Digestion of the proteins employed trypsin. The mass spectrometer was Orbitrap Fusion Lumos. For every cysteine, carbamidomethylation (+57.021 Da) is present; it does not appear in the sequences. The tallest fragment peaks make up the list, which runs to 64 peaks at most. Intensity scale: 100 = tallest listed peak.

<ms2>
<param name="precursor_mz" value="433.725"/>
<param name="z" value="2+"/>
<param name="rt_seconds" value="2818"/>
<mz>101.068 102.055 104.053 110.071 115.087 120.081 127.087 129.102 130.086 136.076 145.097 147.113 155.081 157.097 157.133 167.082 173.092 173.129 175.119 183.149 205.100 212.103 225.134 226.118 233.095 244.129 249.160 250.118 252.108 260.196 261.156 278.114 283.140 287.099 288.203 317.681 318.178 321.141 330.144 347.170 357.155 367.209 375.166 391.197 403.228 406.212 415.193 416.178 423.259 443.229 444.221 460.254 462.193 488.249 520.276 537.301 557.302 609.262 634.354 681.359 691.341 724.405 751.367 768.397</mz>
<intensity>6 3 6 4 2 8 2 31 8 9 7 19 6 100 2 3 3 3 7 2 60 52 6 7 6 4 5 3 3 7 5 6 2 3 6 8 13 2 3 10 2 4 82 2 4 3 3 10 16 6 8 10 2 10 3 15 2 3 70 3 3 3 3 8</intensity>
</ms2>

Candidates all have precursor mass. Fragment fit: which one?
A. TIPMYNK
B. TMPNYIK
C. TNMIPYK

Answer: B, TMPNYIK. Matched b and y ions per candidate: 3 for A, 8 for B and 1 for C.

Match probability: 99%
Labelled peaks:
104.053 → immonium M
129.102 → y1-H2O
130.086 → y1-NH3
136.076 → immonium Y
147.113 → y1
205.100 → a2
233.095 → b2
260.196 → y2
317.681 → y5^2
330.144 → b3
375.166 → int. PNY
391.197 → int. NYI
423.259 → y3
488.249 → int. PNYI
520.276 → y4-NH3
537.301 → y4
634.354 → y5